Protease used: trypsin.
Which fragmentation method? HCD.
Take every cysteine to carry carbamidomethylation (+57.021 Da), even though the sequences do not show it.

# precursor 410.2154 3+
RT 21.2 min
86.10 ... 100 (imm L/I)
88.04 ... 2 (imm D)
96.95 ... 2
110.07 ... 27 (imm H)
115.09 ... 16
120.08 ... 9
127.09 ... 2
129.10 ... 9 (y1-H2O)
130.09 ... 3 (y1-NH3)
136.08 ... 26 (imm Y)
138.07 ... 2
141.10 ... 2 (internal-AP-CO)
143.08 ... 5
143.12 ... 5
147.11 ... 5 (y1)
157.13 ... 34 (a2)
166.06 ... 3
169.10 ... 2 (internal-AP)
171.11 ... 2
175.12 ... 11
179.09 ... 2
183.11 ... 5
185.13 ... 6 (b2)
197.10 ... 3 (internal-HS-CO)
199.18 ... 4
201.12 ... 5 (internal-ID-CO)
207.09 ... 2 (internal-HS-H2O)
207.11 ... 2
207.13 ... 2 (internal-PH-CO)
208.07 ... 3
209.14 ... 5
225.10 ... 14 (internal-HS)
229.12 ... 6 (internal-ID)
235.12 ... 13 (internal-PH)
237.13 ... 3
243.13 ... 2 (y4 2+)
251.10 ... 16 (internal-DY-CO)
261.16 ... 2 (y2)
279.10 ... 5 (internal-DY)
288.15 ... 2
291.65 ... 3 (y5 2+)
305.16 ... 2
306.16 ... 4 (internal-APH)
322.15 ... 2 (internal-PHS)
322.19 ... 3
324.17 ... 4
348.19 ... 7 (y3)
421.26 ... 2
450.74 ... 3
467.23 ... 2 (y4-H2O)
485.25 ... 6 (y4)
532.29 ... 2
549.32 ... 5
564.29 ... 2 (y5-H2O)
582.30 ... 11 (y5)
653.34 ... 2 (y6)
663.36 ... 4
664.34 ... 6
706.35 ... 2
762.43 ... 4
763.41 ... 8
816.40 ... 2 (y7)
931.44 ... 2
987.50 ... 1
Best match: ALIDYAPHSNK 0.99
Molecular formula: C55H85N15O17 | Monoisotopic mass: 1227.6248 Da | Backbone bonds with an ion: 8 of 10